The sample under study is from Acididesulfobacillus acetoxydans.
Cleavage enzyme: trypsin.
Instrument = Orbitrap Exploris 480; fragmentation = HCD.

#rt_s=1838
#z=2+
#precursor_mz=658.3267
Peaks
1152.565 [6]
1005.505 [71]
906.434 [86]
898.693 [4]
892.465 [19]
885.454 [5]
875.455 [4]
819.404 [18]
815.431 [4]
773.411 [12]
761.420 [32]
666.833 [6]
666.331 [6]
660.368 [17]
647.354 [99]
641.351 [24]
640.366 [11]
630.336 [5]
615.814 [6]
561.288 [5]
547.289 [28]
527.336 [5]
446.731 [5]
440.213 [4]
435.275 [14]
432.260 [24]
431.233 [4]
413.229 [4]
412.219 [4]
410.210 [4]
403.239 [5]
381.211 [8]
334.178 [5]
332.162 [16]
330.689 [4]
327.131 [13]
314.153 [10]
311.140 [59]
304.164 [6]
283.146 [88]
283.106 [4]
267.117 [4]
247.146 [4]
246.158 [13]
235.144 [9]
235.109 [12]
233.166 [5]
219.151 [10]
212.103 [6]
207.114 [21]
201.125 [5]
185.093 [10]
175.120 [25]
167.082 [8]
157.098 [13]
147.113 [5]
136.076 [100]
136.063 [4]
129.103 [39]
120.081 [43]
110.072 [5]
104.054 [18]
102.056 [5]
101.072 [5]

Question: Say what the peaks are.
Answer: 175.120 y1; 435.275 y3; 647.354 y5; 819.404 y7; 906.434 y8; 1005.505 y9; 1152.565 y10; 311.140 b2; 410.210 b3; 630.336 y5-17; 283.146 a2; 219.151 int. FV-28; 247.146 int. FV; 334.178 int. FVS; 120.081 immonium F; 136.076 immonium Y

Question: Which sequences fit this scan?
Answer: YFVSGDPDLFR
How sure: 0.99
Other candidates: n/a

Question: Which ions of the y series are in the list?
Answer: y1, y3, y5, y7, y8, y9 and y10.

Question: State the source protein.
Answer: Glutamate racemase (murI, A0A8S0XA50), residues 263 to 273.

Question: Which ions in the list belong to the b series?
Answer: b2 and b3.

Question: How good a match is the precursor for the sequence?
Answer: Computed m/z 658.3195, giving +10.9 ppm error.